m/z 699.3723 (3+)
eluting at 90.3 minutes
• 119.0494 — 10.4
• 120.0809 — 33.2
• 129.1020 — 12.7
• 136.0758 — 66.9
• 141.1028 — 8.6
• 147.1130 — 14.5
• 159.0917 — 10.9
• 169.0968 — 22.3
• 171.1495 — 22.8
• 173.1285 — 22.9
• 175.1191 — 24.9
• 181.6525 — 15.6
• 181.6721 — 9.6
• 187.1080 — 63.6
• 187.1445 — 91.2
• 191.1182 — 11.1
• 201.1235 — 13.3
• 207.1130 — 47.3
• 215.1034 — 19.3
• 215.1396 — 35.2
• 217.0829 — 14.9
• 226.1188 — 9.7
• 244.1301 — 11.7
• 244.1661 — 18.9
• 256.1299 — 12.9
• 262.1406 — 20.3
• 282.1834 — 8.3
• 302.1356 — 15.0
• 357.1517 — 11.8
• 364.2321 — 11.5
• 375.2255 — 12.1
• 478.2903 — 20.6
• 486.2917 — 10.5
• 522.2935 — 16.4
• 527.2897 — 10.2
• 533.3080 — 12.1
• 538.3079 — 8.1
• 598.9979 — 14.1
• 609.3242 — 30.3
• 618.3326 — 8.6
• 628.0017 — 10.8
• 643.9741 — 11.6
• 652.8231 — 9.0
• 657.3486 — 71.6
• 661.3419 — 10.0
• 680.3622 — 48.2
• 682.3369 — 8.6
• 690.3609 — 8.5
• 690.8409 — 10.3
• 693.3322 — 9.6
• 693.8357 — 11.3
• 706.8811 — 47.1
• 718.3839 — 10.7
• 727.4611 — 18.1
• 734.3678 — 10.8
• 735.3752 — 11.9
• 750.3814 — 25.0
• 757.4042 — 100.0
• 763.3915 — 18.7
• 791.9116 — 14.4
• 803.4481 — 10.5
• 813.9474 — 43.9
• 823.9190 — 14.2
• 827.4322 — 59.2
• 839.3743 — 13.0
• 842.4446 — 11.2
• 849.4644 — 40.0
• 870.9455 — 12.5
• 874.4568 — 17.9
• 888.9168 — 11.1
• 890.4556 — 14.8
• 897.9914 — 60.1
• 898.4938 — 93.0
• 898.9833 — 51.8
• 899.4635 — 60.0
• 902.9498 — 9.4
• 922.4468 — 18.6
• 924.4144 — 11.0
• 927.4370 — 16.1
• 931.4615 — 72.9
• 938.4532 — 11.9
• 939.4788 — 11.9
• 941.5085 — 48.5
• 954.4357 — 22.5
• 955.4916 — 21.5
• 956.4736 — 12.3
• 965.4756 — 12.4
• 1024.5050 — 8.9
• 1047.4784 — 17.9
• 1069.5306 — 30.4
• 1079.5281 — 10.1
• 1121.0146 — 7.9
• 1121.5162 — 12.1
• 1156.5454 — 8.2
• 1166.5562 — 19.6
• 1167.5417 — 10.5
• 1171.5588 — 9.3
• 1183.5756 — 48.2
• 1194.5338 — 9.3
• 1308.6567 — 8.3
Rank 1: DVSPALTVGEGDIDVSLRPR
Assignment confidence: 0.99
PTMs: none
Formula: C89H150N26O32
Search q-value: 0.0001
Protein's organism: Mycobacterium tuberculosis
Stretches of unproven order: D1-V2, G9-D12, I13-D14, V15-P19
Assigned peaks: y1+ at 175.1191, y6+ at 727.4611, y6++ at 364.2321, y8++ at 478.2903, y12++ at 657.3486, y13++ at 706.8811, y14++ at 757.4042, y15++ at 813.9474, y16++ at 849.4644, y17++ at 897.9914, y17+++ at 598.9979, y18++ at 941.5085, b2+ at 215.1034, b3+ at 302.1356, y9-NH3++ at 527.2897, a2+ at 187.1080, internal SPA at 256.1299, internal PAL at 282.1834, y17++ isotope at 898.4938

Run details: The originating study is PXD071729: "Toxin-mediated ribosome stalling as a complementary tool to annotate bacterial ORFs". The sample analysed here came from Mycobacterium tuberculosis H37Rv. Protein digestion was performed with trypsin. Run on Orbitrap Eclipse.